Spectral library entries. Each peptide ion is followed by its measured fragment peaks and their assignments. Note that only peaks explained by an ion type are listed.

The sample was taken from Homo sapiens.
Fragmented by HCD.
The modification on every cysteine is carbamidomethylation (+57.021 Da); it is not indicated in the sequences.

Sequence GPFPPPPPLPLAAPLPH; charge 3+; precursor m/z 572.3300
[110.072,11] Imm-H
[120.081,23] Imm-F
[127.087,9] a2
[155.082,20] b2
[156.077,20] y1
[183.149,40] int(PL-CO)
[185.129,11] int(LA)
[195.113,3] int(PP)
[211.145,22] int(PL)
[232.138,3] y4++
[235.119,31] y2-H2O
[253.130,100] y2
[282.182,15] int(PLA)
[353.219,11] int(PLAA)
[366.215,3] y3
[371.208,3] a4
[399.202,3] b4
[405.249,11] int(PPPL)
[408.244,22] y8++
[450.273,4] int(PLAAP)
[463.267,38] y4
[468.260,6] a5
[496.253,22] b5
[502.302,8] int(PPPPL)
[534.302,17] y5
[563.356,9] int(PLPLAA)
[565.313,3] a6
[593.309,20] b6
[599.357,22] int(PPPPPL)
[605.343,21] y6
[690.360,11] b7
[718.426,9] y7
[815.478,20] y8
[900.497,27] b9
Confidence: 0.99

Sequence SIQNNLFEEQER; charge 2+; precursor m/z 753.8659
[120.081,7] Imm-F
[173.130,87] a2
[175.120,36] y1
[201.125,12] b2
[243.109,11] int(QN)
[304.162,15] y2
[432.222,39] y3
[561.270,79] y4
[690.310,80] y5
[837.377,100] y6
[950.464,36] y7
[1064.500,13] y8
[1178.552,16] y9
Confidence: 0.99